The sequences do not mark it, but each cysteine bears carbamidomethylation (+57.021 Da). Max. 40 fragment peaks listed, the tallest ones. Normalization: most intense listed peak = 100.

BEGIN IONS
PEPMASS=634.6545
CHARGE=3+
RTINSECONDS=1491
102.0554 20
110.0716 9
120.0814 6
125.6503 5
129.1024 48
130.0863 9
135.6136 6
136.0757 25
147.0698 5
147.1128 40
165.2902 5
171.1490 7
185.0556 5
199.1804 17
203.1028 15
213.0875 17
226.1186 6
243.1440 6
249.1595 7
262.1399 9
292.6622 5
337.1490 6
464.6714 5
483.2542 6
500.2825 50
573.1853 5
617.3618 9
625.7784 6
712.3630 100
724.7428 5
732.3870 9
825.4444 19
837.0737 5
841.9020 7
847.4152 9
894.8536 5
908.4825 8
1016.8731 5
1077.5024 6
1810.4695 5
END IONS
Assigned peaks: 147.1128 is y1, 617.3618 is y5, 732.3870 is y6, 847.4152 is y7, 1077.5024 is y9, 500.2825 is b4, 712.3630 is b6, 825.4444 is b7, 129.1024 is y1-H2O, 130.0863 is y1-NH3, 483.2542 is b4-NH3, 908.4825 is b8-H2O, 213.0875 is int. PD, 243.1440 is int. NK, 102.0554 is Imm-E
Best match: RTLEPDLTEDDVENKK (0.90)
Modified residues: none; Molecular formula: C79H132N22O32; Theoretical neutral mass: 1900.9378 Da; Error: +2.0 ppm; Share of listed intensity explained: 66%; From protein: Transcriptional repressor p66 alpha (Gatad2a, Q8CHY6); Residues: 13-28; Species: Mus musculus; Measured neutral mass: 1900.942 Da

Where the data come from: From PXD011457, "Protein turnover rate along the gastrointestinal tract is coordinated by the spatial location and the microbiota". The origin of the sample is Mus musculus. The study measures protein turnover and expression of intestinal epithelial cell proteins in mice by in vivo stable isotope labelling over time. Five intestinal segments are compared, and germ-free mice are compared with conventionally raised mice. Sample conditions: fraction: SAX fraction pH 3. enzyme=trypsin. The spectra were recorded with HCD fragmentation.